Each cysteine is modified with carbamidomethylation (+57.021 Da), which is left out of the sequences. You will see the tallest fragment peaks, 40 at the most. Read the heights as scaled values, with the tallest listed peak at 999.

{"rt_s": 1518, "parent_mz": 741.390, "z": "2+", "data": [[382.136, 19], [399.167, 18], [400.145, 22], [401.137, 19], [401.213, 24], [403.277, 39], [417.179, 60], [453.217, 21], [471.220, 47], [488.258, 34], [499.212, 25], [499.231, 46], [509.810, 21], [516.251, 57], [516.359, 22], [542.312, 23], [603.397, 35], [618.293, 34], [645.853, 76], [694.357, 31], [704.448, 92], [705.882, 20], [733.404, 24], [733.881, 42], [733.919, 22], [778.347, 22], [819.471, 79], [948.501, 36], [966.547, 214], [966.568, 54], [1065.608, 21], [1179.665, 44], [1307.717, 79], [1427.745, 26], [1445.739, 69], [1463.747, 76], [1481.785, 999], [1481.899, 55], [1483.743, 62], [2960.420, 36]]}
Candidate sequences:
1) SSQNVFDTSLQKK - 0.99
Molecular formula: C63H104N18O23
Calculated monoisotopic mass: 1480.7522 Da
Precursor neutral mass: 1480.765 Da
Order not fixed by the main ion series: Q11-K13
Ions assigned:
  399.167 b4-H2O
  403.277 y3
  417.179 b4
  488.258 a5
  516.251 b5
  516.359 y4
  603.397 y5
  645.853 y11-NH3++
  704.448 y6
  778.347 b7
  819.471 y7
  966.547 y8
  1065.608 y9
  1179.665 y10
  1307.717 y11
  1481.785 precursor

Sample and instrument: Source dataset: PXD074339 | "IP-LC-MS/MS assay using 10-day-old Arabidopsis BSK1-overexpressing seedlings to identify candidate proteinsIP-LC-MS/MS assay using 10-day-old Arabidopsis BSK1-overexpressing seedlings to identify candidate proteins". Derived from Arabidopsis thaliana. Sample conditions: material: seedlings; time: 10 days; extract: anti-GFP immunoprecipitation. The digest was prepared with trypsin. The peptide ions were fragmented by CID; the mass spectrometer was timsTOF Pro.